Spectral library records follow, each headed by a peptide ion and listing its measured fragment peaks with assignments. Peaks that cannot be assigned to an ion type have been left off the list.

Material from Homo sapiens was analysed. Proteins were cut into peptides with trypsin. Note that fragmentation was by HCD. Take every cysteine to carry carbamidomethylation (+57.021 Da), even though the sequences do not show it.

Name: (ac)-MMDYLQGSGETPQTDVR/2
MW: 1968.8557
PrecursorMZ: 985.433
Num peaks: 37
101.07 7 imm Q
102.06 3 imm E
104.05 5 imm M
136.08 20 imm Y
146.06 16 a1
175.12 15 y1
199.11 2 internal-TP
213.09 6 internal-ET-H2O
226.12 6 internal-PQ
231.10 6 internal-ET
242.15 7 internal-LQ
251.10 4 internal-DY-CO
274.19 41 y2
277.10 11 a2
279.10 4 internal-DY
287.09 18 b2-H2O
305.10 5 b2
389.22 6 y3
392.18 3 internal-DYL
402.12 10 b3-H2O
405.21 4 internal-YLQ
420.13 100 b3
490.26 7 y4
555.19 26 a4
583.19 39 b4
696.27 15 b5
715.37 62 y6
816.42 24 y7
881.35 5 b7
945.46 5 y8
1002.49 29 y9
1089.52 16 y10
1146.54 53 y11
1256.58 6 y12-H2O
1257.57 17 y12-NH3
1274.60 25 y12
1387.69 9 y13
Posterior probability: 99%

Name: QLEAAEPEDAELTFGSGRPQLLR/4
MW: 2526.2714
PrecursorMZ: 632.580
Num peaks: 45
120.08 32 imm F
175.12 21 y1
197.13 6 internal-LT-H2O
199.11 15 internal-EP-CO
199.18 17 internal-LL-CO
201.09 18 internal-EA
214.16 4 a2
215.14 3 internal-LT
224.14 3 b2-H2O
225.12 5 b2-NH3
227.10 17 internal-EP
227.18 7 internal-LL
249.12 5 internal-TF
272.12 4 internal-EAA
324.12 4 internal-PED-H2O
342.13 42 internal-PED
353.19 5 b3-H2O
354.17 17 b3-NH3
371.19 5 b3
413.17 8 internal-PEDA
420.26 4 y7++
424.22 9 b4-H2O
425.21 16 b4-NH3
442.23 6 b4
492.29 58 y9++
495.26 4 b5-H2O
496.25 15 b5-NH3
513.27 15 b5
565.83 80 y10++
614.32 5 a6
616.35 100 y11++
624.30 26 b6-H2O
626.40 14 y5
629.33 6 y17+++
642.30 32 b6
663.90 5 y12-H2O++
672.89 86 y12++
737.42 43 y13++
772.94 24 y14++
821.43 9 y15-H2O++
830.45 54 y15++
885.97 7 y16-H2O++
894.97 15 y16++
943.49 9 y17++
966.54 7 y9-NH3
Posterior probability: 99%

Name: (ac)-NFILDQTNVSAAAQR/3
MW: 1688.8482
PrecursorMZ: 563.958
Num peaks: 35
101.07 18 imm Q
120.08 62 imm F
129.07 8 a1
159.08 5 internal-SA
159.11 17 internal-VS-CO
175.12 17 y1
186.12 6 internal-NV-CO
187.11 8 internal-VS
198.09 4 internal-TN-H2O
199.18 5 internal-IL-CO
201.12 7 internal-LD-CO
214.12 5 internal-NV
216.10 7 internal-TN
227.18 4 internal-IL
229.12 4 internal-LD
230.11 5 internal-QT
244.09 7 internal-DQ
276.13 35 a2
286.12 26 b2-H2O
286.15 5 y2-NH3
287.10 8 b2-NH3
301.15 8 internal-NVS
303.18 6 y2
304.13 57 b2
374.21 20 y3
389.22 15 a3
399.20 7 b3-H2O
417.21 29 b3
445.25 24 y4
516.29 33 y5
530.30 6 b4
603.32 100 y6
702.39 25 y7
816.43 16 y8
917.48 8 y9
Posterior probability: 99%